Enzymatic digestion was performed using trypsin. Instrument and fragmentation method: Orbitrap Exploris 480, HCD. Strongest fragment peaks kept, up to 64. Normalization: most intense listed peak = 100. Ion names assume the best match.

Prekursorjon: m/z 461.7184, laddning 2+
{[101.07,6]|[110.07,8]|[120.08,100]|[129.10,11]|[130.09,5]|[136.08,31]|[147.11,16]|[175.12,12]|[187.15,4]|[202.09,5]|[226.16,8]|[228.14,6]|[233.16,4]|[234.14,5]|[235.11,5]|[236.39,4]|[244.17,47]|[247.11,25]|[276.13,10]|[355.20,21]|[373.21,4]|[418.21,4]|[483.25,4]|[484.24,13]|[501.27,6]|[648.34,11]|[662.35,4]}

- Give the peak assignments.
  {"147.11": "y1", "244.17": "y2", "373.21": "y3", "501.27": "y4", "648.34": "y5", "129.10": "y1-H2O", "130.09": "y1-NH3", "226.16": "y2-H2O", "355.20": "y3-H2O", "484.24": "y4-NH3", "247.11": "a2", "276.13": "int FQ", "101.07": "imm(Q)", "120.08": "imm(F)", "136.08": "imm(Y)"}

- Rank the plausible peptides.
  [-17.0265]-QYFQEPK
Probability correct: 99%
Could also be: -

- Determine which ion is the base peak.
  m/z 120.08 is labelled imm(F), which refers to the immonium ion of phenylalanine.

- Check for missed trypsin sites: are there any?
  No, none.

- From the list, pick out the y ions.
  y1, y2, y3, y4 and y5.